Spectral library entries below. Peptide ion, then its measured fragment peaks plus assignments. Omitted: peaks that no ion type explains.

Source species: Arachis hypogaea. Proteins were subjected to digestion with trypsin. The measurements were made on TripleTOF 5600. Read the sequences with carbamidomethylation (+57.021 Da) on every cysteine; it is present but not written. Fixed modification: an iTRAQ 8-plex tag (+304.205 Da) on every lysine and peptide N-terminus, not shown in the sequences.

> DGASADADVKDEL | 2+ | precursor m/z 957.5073
420.234 (100) (b1)
477.263 (13) (b2)
548.295 (23) (b3)
635.323 (28) (b4)
706.352 (14) (b5)
821.387 (32) (b6)
827.420 (29) (b11^2+)
891.939 (11) (b12^2+)
892.433 (15) (b7)
907.528 (17) (y5)
948.501 (13) (prec-18^2+)
948.990 (10) (prec-17^2+)
1007.453 (36) (b8)
1093.610 (12) (y7)
1106.535 (22) (b9)
1208.650 (14) (y8)
1349.685 (13) (y10-17)
1494.748 (23) (y12)
Confidence: 0.99

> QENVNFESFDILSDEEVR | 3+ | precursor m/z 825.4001
175.119 (42) (y1)
201.123 (20) (internal-LS)
259.092 (20) (internal-EE)
263.100 (15) (internal-FD)
274.186 (52) (y2)
350.133 (24) (internal-SFD)
433.266 (75) (b1)
532.272 (61) (y4)
562.305 (53) (b2)
647.292 (18) (y5)
676.357 (51) (b3)
734.334 (100) (y6)
775.420 (67) (b4)
847.423 (92) (y7)
889.474 (55) (b5)
960.507 (29) (y8)
1036.526 (26) (b6)
1075.536 (32) (y9)
1222.609 (22) (y10)
1309.619 (23) (y11)
Confidence: 0.99